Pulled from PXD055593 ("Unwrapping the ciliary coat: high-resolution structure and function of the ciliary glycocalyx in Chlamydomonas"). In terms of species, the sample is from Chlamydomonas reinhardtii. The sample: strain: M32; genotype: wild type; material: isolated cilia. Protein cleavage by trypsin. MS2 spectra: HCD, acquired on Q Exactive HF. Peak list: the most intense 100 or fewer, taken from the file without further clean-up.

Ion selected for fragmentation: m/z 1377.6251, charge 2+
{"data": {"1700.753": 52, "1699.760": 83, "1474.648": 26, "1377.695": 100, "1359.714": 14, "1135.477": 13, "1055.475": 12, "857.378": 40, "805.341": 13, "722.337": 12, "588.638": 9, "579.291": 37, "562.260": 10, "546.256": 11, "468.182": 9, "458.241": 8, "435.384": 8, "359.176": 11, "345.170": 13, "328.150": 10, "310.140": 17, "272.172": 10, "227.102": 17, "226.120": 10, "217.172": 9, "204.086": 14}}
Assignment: GSDPETFALHPQPLEYDYDQFER
Posterior probability: 0.90
Modified residues: none
Calculated mass: 2753.2245 Da
Explained intensity: 62%
Taxon: Chlamydomonas reinhardtii
Neutral mass: 2753.236 Da
Marked peaks:
- PQ internal, 226.120
- PE internal, 227.102
- PET-H2O internal, 310.140
- PET internal, 328.150
- PETFA internal, 546.256
- y4-NH3, 562.260
- y4, 579.291
- b8, 805.341
- y6, 857.378
- b10, 1055.475
- y8, 1135.477
- y11, 1474.648
- y13, 1699.760
- y13 isotope, 1700.753